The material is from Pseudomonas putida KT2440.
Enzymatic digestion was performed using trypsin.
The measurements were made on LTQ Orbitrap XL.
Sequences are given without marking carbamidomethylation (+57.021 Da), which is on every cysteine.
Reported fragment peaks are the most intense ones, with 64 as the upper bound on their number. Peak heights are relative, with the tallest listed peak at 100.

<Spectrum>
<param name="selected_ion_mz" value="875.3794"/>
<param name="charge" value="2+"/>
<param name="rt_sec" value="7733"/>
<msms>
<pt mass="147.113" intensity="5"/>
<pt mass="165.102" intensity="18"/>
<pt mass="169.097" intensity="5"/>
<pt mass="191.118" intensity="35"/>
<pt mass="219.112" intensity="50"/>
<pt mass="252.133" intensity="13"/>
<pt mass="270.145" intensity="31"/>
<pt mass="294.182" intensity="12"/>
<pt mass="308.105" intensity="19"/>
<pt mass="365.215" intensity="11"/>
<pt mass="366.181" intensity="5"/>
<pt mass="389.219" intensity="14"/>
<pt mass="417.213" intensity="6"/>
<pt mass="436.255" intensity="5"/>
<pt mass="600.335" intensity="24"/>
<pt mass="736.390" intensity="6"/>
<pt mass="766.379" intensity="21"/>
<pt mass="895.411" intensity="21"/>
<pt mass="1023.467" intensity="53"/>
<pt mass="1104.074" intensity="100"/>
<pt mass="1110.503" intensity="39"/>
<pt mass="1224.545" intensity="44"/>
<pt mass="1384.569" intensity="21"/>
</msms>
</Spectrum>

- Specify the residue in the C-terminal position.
  Lysine [K].

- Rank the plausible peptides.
  1. AFFCNSGAESNEAAFK [99%]

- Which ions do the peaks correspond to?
  y_1: 147.113
a_2: 191.118
b_2: 219.112
y_2: 294.182
int FC: 308.105
y_3: 365.215
b_3: 366.181
y_4: 436.255
y_7: 766.379
y_8: 895.411
y_10: 1023.467
y_11: 1110.503
y_12: 1224.545
y_13: 1384.569

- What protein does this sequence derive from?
  Acetylornithine aminotransferase (argD, P59319), residues 102 to 117.

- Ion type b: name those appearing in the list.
  b2 and b3.

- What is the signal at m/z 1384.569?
  For m/z 1384.569, the assignment is y_13: the last 13 residues (CNSGAESNEAAFK), charge 1+.